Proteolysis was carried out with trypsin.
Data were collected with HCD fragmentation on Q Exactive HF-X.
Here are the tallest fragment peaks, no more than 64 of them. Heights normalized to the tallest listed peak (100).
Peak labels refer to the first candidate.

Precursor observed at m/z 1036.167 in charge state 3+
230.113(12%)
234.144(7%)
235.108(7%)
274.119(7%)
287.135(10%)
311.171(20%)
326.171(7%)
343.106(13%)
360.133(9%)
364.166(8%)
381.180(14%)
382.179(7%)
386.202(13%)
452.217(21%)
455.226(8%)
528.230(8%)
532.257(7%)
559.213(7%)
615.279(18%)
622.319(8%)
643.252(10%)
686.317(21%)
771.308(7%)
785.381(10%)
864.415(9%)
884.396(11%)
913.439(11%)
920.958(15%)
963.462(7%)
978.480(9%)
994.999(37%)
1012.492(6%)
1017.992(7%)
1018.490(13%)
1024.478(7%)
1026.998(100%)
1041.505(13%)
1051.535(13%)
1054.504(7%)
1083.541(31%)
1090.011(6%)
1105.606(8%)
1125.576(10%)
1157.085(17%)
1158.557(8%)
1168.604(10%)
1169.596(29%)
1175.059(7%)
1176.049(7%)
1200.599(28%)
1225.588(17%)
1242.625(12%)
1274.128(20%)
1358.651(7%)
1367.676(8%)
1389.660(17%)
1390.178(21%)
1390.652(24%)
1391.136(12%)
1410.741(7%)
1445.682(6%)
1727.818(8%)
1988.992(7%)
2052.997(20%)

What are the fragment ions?
| m/z | ion |
|---|---|
| 234.144 | y2 |
| 381.180 | y3 |
| 452.217 | y4 |
| 615.279 | y5 |
| 686.317 | y6 |
| 785.381 | y7 |
| 913.439 | y8 |
| 1041.505 | y9 |
| 1169.596 | y10 |
| 1410.741 | y12 |
| 1727.818 | y15 |
| 864.415 | y15++ |
| 920.958 | y16++ |
| 978.480 | y17++ |
| 2052.997 | y18 |
| 1026.998 | y18++ |
| 1083.541 | y19++ |
| 1157.085 | y20++ |
| 1200.599 | y21++ |
| 1274.128 | y22++ |
| 1389.660 | y24++ |
| 386.202 | b4 |
| 1054.504 | b9 |
| 622.319 | y6-CH4SO |
| 1024.478 | y9-NH3 |
| 1105.606 | y10-CH4SO |
| 1988.992 | y18-CH4SO |
| 994.999 | y18-CH4SO++ |
| 1017.992 | y18-H2O++ |
| 1018.490 | y18-NH3++ |
| 1051.535 | y19-CH4SO++ |
| 311.171 | b3-H2O |
| 230.113 | int. TQ |
| 235.108 | int. FS |
| 287.135 | int. TQG |
| 326.171 | int. LPD |
| 360.133 | int. QGC[+71.0371] |
| 364.166 | int. FSF-H2O |
| 382.179 | int. FSF |
| 528.230 | int. PDLSD |
| 643.252 | int. PDLSDD |

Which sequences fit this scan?
VTQGC[+71.0371]FSFLPDLSDDQIKQQVAYAM[+15.9949]SK (90%)

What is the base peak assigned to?
The ion at m/z 1026.998 is y18++, corresponding to the last 18 residues (PDLSDDQIKQQVAYAMSK), charge 2+.